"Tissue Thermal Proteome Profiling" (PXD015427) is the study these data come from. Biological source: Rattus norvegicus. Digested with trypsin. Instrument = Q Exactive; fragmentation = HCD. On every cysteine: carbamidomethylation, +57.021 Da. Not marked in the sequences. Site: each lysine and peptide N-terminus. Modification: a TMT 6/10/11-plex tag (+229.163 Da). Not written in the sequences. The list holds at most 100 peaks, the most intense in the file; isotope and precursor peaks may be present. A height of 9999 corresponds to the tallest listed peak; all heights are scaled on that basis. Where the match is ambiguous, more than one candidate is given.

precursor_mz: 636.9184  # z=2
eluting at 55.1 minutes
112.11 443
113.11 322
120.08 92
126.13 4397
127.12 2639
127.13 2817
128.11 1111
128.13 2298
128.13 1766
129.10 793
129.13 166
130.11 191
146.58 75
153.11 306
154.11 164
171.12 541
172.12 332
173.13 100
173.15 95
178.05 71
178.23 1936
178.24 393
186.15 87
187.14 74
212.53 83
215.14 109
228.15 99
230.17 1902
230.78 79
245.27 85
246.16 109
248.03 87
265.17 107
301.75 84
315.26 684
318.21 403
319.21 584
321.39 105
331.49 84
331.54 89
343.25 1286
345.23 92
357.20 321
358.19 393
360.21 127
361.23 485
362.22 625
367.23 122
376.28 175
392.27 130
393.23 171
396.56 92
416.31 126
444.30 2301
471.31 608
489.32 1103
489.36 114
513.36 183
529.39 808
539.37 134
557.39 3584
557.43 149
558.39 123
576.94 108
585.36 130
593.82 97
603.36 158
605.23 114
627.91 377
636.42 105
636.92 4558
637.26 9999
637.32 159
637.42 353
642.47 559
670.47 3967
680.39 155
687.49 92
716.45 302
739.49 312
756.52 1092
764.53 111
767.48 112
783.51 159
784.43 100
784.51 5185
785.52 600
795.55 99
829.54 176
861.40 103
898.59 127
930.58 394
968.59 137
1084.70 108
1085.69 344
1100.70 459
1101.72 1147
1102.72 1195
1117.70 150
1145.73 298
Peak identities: tag reporter (126.13); tag reporter (127.12); tag reporter (127.13); tag reporter (128.13); tag reporter (128.13); tag reporter (129.13); internal TI-CO (187.14); internal TI (215.14); cleaved tag (230.17); a1 (315.26); b1 (343.25); y1 (376.28); a2 (416.31); b2 (444.30); y2-H2O (471.31); y2 (489.32); a3 (529.39); b3-H2O (539.37); b3 (557.39); b3 isotope (558.39); y3-H2O (585.36); y3 (603.36); p-H2O++ (627.91); p++ (636.92); p++ isotope (637.42); a4 (642.47); b4 (670.47); y4 (716.45); a5 (756.52); b5-NH3 (767.48); b5 (784.51); b5 isotope (785.52); y5 (829.54); y6 (930.58)
Candidate peptides:
  LTILNP(ox)K (confidence 85%)
  LTLLNP(ox)K (confidence 5%)
These differ only by I and L, which have the same mass.
Mods: oxidation on P6
Molecular formula: C53[13C]8H107N11[15N]2O15
Monoisotopic mass: 1271.8219 Da
Share of listed intensity explained: 62%
Bonds covered: 6 of 6
Observed mass: 1271.822 Da